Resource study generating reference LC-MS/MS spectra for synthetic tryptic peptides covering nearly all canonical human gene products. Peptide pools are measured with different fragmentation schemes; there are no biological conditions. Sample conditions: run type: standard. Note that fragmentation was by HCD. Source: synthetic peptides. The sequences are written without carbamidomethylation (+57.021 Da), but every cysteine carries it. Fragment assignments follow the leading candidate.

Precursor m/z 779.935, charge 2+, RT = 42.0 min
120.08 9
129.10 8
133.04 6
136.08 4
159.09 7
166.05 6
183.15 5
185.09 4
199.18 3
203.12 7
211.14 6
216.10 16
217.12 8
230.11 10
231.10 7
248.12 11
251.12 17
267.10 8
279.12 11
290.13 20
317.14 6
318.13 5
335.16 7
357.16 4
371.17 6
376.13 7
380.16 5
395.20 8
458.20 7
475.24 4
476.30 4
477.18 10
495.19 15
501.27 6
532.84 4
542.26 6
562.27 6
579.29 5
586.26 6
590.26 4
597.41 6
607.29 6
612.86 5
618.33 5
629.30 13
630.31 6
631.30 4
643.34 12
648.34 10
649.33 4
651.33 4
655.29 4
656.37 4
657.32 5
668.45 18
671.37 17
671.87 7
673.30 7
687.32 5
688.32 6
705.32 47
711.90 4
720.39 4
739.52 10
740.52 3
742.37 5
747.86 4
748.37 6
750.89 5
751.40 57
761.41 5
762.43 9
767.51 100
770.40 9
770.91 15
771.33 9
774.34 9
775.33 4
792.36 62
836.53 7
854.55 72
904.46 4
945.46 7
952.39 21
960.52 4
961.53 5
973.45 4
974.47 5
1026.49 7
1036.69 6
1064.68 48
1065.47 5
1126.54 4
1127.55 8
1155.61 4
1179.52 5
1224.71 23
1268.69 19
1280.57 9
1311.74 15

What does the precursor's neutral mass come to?
Computed: 1557.855 Da. Method: (m/z − 1.00728) × 2.

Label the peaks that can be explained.
b7 767.51 | b8 854.55 | y7 792.36 | b10 1064.68 | y6 705.32 | b11 1224.71 | b6 668.45 | int(SQ) 216.10 | y4 495.19 | b12 1311.74 | y2 248.12 | y2-H2O 230.11 | y4-H2O 477.18 | a7 739.52 | y7-H2O 774.34 | y2-NH3 231.10 | int(CSQ) 376.13 | y3 335.16 | int(SPLC) 458.20 | b8-H2O 836.53 | C(cam) immonium 133.04 | int(PLC) 371.17 | y3-H2O 317.14 | b5 597.41 | int(PLCSQ) 586.26 | int(PL) 211.14 | a10 1036.69 | b11++ 612.86 | y3-NH3 318.13 | int(PL-CO) 183.15 | y6-H2O 687.32 | b12++ 656.37 | int(SP) 185.09 | b10++ 532.84 | y7-NH3 775.33 | b9++ 476.30 | y5-H2O 590.26 | a2 199.18

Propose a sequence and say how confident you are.
LLTRLAVSPLCSQT (very high)